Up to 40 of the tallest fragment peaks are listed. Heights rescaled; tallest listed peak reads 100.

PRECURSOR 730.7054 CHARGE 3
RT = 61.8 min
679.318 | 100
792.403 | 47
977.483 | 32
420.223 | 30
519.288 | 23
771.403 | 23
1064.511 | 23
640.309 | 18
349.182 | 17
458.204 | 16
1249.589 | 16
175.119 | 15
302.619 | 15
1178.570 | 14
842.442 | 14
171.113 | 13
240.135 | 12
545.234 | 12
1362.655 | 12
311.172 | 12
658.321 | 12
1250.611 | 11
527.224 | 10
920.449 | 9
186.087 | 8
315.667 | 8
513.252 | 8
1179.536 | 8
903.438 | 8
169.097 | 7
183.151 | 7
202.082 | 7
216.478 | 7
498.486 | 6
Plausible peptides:
1. AVPAAAM(+15.99)SILANSGQIC(+57.02)VASSR [firm]
Modifications: oxidation on M7 and carbamidomethylation on C17
Molecular formula: C90H156N28O31S2
Calculated mass: 2189.0933 Da
Backbone bonds with an ion: 13 of 21
Protein match: aldehyde dehydrogenase (NAD(+)) (ASPBRDRAFT_33923, A0A1L9U790)
Residues: 278-299
Taxon: Aspergillus brasiliensis
Measured neutral mass: 2189.094 Da
Order taken from the database: A1-V2, P3-I9
Assigned peaks:
int PA: 169.097
b2+: 171.113
y1+: 175.119
int AN: 186.087
int NS: 202.082
int PAA: 240.135
int PAAA: 311.172
y3+: 349.182
y4+: 420.223
int PAAAM(+15.99): 458.204
y5+: 519.288
int PAAAM(+15.99)S: 545.234
y6+: 679.318
y7+: 792.403
y8-NH3+: 903.438
y8+: 920.449
y9+: 977.483
y10+: 1064.511
y11+: 1178.570
y12+: 1249.589
y13+: 1362.655

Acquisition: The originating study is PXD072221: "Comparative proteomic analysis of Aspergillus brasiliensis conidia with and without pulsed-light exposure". organism=Aspergillus brasiliensis CBS 101740. Conditions of this sample: strain: CBS 101740; material: conidia; treatment: pulsed light; dose: 1.24 J/cm2. Peptides were generated by digestion with trypsin. These spectra were measured on Q Exactive HF.